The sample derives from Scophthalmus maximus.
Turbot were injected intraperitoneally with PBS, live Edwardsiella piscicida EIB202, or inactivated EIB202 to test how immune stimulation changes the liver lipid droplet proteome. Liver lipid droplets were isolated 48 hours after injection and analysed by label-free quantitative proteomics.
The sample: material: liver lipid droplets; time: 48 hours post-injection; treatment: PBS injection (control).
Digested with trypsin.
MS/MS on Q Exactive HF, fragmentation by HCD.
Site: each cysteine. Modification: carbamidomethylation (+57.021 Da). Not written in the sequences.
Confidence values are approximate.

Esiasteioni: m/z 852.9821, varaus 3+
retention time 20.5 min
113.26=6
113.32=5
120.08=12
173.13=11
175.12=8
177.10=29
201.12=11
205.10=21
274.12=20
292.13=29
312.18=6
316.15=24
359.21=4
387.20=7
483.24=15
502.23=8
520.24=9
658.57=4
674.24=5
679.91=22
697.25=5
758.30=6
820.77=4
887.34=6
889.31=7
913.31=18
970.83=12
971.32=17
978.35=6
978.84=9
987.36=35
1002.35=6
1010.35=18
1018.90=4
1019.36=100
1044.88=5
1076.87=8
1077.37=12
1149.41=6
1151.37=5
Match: GFSLDPN[+0.9840]GQSCEDM[+15.9949]DECDGNHR 99%
Modified residues: deamidation on N7 and oxidation on M14 | Elemental formula: C98H145N31O44S3 | Calculated monoisotopic mass: 2555.9224 Da | Precursor mass error: +0.8 ppm | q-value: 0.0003 | Order not fixed by the main ion series: G1-F2, G8-Q9, S10-C11, E12-D13, C17-D18, G19-N20
Marked peaks: 1019.36 is y17++, 987.36 is y17-CH4SO++, 292.13 is b3+, 177.10 is a2+, 316.15 is int(SLD), 205.10 is b2+, 274.12 is b3-H2O+, 1010.35 is y17-H2O++, 913.31 is y15++, 971.32 is y16++ iso1, 483.24 is y4+, 1077.37 is y18++ iso1, 120.08 is F immonium, 970.83 is y16++, 173.13 is int(SL-CO), 201.12 is int(SL), 520.24 is b5+, 1076.87 is y18++, 502.23 is b5-H2O+, 175.12 is y1+, 387.20 is b4-H2O+, 1149.41 is y9+, 887.34 is y7+, 1002.35 is y8+, 758.30 is y6+, 312.18 is y2+, 697.25 is y11++, 820.77 is y13++